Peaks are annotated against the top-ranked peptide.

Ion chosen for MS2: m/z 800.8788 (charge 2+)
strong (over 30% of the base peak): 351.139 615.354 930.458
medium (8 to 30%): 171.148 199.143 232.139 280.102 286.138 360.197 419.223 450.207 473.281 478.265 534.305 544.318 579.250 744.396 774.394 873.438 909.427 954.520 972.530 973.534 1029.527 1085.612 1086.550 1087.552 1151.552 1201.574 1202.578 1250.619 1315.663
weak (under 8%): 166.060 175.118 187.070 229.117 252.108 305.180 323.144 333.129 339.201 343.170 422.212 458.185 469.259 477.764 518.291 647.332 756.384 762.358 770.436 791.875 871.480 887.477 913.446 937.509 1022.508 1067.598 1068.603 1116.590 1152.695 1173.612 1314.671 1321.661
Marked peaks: y3 +TGK 305.180, y4 +N 419.223, y5 +V 518.291, y6 +E 647.332, y7 +D 762.358, y8 +F 909.427, y9 +I 1022.508, y10 +E 1151.552, y11 +V 1250.619, y12 +A 1321.661, b1 +(fo)-H 166.060, b2 +N 280.102, b3 +A 351.139, b4 +V 450.207, b5 +E 579.250, b3-H2O 333.129, a2 252.108, a3 323.144, a4 422.212, precursor-H2O++ 791.875, int. DEVN 458.185
Possible identities: {"(fo)-HNAVEIFDEVNTGK": "90%"}
PTMs: formylation on the N-terminus
Calculated monoisotopic mass: 1599.7529 Da
Precursor error: -6.2 ppm
Explained intensity: 26%
Cleavages seen: 11 of 13
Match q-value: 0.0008
Stretches of unproven order: T12-K14

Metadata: The proteins were cleaved with trypsin. MS/MS on Orbitrap Fusion Lumos, fragmentation by HCD.